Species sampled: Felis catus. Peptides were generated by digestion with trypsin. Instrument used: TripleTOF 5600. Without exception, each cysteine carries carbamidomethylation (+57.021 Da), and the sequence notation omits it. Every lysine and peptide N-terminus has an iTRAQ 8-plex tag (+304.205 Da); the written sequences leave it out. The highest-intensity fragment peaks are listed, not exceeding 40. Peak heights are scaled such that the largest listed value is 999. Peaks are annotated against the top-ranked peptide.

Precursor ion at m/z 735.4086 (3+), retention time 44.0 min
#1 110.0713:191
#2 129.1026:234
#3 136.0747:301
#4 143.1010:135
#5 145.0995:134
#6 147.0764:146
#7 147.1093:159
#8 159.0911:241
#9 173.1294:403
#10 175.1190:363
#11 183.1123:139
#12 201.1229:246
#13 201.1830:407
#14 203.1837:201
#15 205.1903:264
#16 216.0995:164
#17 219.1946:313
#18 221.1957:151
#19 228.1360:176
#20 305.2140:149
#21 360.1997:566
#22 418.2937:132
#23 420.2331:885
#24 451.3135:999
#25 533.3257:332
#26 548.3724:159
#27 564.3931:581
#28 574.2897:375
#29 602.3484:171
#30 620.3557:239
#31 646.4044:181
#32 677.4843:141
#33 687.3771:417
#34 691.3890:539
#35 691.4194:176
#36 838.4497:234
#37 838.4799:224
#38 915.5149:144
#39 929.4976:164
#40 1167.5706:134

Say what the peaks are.
y1+ +K 451.31 | y2+ +I 564.39 | y3+ +I 677.48 | b1+ +D 420.23 | b2+ +L 533.33 | b3+ +S 620.36 | b4+ +A 691.39 | b5+ +F 838.45 | b8+ +SQN 1167.57 | b3-H2O+ 602.35

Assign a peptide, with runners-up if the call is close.
DLSAFSQNMTQIIK
Est. probability: 0.99
Lower-ranked matches: none

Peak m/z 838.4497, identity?
The ion at m/z 838.4497 is b5+, corresponding to the first 5 residues (DLSAF), charge 1+.

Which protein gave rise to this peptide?
VWFA domain-containing protein (COL6A6, A0ABI7ZNB0), residues 194 to 207.